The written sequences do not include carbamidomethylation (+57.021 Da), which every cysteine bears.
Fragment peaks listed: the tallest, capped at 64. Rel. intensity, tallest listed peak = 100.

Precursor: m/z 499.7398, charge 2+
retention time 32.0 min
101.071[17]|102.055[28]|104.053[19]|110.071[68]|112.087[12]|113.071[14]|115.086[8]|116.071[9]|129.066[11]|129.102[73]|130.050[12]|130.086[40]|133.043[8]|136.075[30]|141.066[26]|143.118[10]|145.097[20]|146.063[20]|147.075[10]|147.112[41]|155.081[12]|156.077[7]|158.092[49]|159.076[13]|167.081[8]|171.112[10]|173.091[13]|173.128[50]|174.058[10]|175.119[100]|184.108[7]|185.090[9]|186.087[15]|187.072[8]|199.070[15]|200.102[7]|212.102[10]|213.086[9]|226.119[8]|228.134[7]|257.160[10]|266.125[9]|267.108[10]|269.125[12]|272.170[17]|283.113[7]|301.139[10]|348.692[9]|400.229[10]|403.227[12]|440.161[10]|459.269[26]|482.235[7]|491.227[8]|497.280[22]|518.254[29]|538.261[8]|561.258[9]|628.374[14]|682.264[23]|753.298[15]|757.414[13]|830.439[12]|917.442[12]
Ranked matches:
  (ac)-MEHQNAVK: very strong
Modified residues: acetylation on the N-terminus | Precursor error: -0.1 ppm | Share of listed intensity explained: 33% | Order taken from the database: Q4-N5
Fragment matches: immonium Q = 101.071; immonium E = 102.055; immonium M = 104.053; immonium H = 110.071; y1-H2O = 129.102; y1-NH3 = 130.086; a1 = 146.063; y1 = 147.112; b1 = 174.058; y6^2 = 348.692; b3 = 440.161; precursor-NH3^2 = 491.227; b5 = 682.264; b6 = 753.298

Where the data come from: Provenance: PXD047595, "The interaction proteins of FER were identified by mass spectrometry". Sample from Arabidopsis thaliana. Recorded for this sample: genotype: FER-GFP transgenic; treatment: FER-GFP pull-down. Digestion enzyme: trypsin. Note that the data were acquired on Q Exactive Plus with HCD fragmentation.